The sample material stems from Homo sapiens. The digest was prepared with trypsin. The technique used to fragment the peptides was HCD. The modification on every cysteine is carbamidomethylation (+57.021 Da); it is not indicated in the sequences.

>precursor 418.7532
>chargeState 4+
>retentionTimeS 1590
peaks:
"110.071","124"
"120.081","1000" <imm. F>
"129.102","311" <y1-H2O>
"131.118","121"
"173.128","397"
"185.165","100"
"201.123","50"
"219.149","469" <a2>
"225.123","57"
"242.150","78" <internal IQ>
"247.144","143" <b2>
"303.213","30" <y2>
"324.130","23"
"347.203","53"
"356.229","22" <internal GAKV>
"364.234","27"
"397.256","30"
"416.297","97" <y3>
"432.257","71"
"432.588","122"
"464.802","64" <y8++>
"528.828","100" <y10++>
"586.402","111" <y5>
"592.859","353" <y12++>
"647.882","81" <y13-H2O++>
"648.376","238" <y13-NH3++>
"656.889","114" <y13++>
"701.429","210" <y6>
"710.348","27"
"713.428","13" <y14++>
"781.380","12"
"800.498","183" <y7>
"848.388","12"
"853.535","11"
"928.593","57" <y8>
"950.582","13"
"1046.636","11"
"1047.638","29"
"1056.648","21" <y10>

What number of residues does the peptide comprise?
16 residues long.

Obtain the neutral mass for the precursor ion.
M = (m/z − 1.00728) × 4 = 1670.984 Da.

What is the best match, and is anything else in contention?
1. FVIQGAGAKVDAVIRK (99%)

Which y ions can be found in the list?
y2, y3, y5, y6, y7, y8, y10, y12, y13 and y14.

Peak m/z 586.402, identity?
It is y5 at m/z 586.402: the last 5 residues (AVIRK), charge 1+.

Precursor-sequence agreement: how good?
The deviation from the calculated m/z of 418.7531 is +0.3 ppm.

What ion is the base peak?
The ion imm. F accounts for m/z 120.081: the immonium ion of phenylalanine.